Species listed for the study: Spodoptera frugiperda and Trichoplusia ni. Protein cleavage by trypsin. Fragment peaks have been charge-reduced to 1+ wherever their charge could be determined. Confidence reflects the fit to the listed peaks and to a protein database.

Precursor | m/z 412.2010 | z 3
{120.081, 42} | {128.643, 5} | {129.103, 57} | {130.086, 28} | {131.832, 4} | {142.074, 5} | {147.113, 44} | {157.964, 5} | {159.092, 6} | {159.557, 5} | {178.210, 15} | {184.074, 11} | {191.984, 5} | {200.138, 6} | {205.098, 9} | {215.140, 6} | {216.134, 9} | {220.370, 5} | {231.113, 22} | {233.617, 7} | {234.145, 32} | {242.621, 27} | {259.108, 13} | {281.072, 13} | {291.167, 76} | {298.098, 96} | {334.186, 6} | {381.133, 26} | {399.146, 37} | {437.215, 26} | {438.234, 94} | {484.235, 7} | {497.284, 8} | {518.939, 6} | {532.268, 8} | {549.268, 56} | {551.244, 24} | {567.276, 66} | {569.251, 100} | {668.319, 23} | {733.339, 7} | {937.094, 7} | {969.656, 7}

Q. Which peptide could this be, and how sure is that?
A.
  C[Carbamidomethyl]HTIGVEFGSK | 99%

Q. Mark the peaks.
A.
147.113: y1
234.145: y2
291.167: y3
438.234: y4
567.276: y5
298.098: b2
399.146: b3
569.251: b5
668.319: b6
129.103: y1-H2O
130.086: y1-NH3
216.134: y2-H2O
549.268: y5-H2O
381.133: b3-H2O
551.244: b5-H2O
205.098: internal FG
215.140: internal TI
120.081: immonium F

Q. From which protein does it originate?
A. Dihydroorotate dehydrogenase (quinone), mitochondrial (SFRICE_005554, A0A2H1VTV9, Spodoptera frugiperda), residues 409 to 419 (other genes whose proteins hold it: 2).

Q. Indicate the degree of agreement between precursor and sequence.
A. Taking 412.2010 as the calculated m/z, the error equals 0.0 ppm.

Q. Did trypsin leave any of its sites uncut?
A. There are none.